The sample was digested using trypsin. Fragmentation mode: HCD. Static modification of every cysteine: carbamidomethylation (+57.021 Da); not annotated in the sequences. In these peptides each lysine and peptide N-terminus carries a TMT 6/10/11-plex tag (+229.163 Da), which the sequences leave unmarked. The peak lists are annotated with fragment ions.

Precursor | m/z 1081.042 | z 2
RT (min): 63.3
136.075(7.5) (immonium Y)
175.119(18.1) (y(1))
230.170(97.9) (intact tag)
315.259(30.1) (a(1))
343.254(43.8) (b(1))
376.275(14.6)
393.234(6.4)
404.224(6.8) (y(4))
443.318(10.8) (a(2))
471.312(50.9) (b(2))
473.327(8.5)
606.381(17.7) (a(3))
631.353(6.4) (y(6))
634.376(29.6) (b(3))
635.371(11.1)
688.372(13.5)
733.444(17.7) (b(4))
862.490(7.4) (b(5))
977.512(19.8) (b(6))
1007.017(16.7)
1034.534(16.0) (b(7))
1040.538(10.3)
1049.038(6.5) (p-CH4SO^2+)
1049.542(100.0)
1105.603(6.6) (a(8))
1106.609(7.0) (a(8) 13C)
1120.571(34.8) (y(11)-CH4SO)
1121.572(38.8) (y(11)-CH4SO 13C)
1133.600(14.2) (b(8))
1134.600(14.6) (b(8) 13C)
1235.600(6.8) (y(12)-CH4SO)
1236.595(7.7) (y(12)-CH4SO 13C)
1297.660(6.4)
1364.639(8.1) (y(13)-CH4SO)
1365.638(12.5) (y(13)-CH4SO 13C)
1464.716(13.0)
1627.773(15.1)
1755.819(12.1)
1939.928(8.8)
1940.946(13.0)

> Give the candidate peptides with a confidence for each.
LQYVEDGVYSM(ox)QVASAR, almost certain, 99%

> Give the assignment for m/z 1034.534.
m/z 1034.534, ion b(7), the first 7 residues (LQYVEDG), charge 1+.

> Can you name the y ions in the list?
y1, y4 and y6.

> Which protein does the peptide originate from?
Cytoskeleton-associated protein 4 (Ckap4, Q8BMK4, Mus musculus), residues 393 to 409.

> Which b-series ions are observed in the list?
b1, b2, b3, b4, b5, b6, b7 and b8.